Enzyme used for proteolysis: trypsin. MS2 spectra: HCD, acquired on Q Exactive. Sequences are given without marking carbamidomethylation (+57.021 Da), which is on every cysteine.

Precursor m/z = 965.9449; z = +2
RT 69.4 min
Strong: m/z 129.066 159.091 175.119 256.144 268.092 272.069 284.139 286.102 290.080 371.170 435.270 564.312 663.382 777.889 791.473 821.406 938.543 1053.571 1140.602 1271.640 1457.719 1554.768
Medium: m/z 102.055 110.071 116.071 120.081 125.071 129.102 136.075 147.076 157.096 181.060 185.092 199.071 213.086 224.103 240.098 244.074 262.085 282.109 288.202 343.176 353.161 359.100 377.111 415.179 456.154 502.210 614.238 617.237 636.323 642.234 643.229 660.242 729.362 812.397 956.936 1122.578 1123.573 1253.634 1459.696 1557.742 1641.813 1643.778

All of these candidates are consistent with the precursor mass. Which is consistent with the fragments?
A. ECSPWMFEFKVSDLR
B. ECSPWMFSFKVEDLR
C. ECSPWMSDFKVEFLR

The answer is C.

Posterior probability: 99%
Peak assignments: a1 102.055, F immonium 120.081, SP-CO internal 157.096, W immonium 159.091, y1 175.119, SP internal 185.092, PW-CO internal 256.144, a2 262.085, b2-H2O 272.069, PW internal 284.139, y2 288.202, b2 290.080, SPW-H2O internal 353.161, b3-H2O 359.100, SPW internal 371.170, b3 377.111, PWM internal 415.179, y3 435.270, b4-H2O 456.154, SPWM internal 502.210, y4 564.312, PWMSD internal 617.237, y10^2 636.323, b5-H2O 642.234, b5 660.242, y5 663.382, y11^2 729.362, y12^2 777.889, y6 791.473, y13-H2O^2 812.397, y13^2 821.406, y7 938.543, parent-H2O^2 956.936, y8 1053.571, y9-NH3 1123.573, y9 1140.602, y10-H2O 1253.634, y10 1271.640, y11 1457.719, y12 1554.768, y13 1641.813